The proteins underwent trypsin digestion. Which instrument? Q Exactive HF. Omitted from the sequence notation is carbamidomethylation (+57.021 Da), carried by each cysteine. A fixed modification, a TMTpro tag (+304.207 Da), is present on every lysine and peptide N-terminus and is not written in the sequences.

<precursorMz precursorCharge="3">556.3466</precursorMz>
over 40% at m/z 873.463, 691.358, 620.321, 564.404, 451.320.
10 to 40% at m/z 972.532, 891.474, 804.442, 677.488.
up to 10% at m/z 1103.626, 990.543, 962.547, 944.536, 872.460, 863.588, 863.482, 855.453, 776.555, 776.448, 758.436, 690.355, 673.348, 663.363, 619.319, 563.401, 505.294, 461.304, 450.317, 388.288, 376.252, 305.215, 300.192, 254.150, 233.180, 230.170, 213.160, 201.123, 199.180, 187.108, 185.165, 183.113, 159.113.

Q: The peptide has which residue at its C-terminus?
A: K, that is, lysine.

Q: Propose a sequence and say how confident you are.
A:
1) AEDAISVLLK (secure, 99%)

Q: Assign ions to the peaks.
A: 159.11 [int SV-CO], 183.11 [int IS-H2O], 185.17 [int VL-CO], 187.11 [int SV], 201.12 [int IS], 213.16 [int VL], 300.19 [int ISV], 305.22 [intact tag], 376.25 [b1], 451.32 [y1], 505.29 [b2], 564.40 [y2], 620.32 [b3], 663.36 [a4], 673.35 [b4-H2O], 677.49 [y3], 691.36 [b4], 776.45 [a5], 776.56 [y4], 804.44 [b5], 863.48 [a6], 863.59 [y5], 873.46 [b6-H2O], 891.47 [b6], 962.55 [a7], 972.53 [b7-H2O], 990.54 [b7], 1103.63 [b8]

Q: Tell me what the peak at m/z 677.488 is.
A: It is y3 at m/z 677.488: the last 3 residues (LLK), charge 1+.